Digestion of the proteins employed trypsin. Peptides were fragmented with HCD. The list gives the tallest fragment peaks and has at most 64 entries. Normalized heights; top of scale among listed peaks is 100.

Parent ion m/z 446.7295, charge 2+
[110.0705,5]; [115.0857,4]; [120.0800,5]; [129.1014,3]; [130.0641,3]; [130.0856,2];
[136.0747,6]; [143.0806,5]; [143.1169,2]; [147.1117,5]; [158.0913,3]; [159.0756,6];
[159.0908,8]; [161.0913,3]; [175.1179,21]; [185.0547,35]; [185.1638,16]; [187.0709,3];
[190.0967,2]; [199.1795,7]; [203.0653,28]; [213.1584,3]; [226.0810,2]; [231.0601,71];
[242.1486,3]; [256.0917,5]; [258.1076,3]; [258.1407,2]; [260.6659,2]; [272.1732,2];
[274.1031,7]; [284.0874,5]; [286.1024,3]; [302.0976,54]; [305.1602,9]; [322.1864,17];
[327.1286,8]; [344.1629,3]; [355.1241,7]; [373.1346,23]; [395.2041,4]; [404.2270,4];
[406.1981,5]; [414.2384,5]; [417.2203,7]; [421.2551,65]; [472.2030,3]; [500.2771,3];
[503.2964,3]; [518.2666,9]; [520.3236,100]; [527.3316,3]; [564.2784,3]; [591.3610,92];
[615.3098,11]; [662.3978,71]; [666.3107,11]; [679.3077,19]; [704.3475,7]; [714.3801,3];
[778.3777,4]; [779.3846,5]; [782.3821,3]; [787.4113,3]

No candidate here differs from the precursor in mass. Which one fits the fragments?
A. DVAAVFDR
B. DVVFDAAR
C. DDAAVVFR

The answer is C, DDAAVVFR. Matching b and y ions: 1 for A, 1 for B and 11 for C.

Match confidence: 99%
Ions assigned:
115.0857	AA-CO internal
120.0800	F immonium
143.0806	AA internal
158.0913	y1-NH3
159.0756	DA-CO internal
175.1179	y1
187.0709	DA internal
203.0653	a2
231.0601	b2
242.1486	AAV internal
258.1076	DAA internal
260.6659	y4(2+)
274.1031	a3
284.0874	b3-H2O
302.0976	b3
305.1602	y2-NH3
322.1864	y2
355.1241	b4-H2O
373.1346	b4
404.2270	y3-NH3
421.2551	y3
472.2030	b5
503.2964	y4-NH3
520.3236	y4
591.3610	y5
662.3978	y6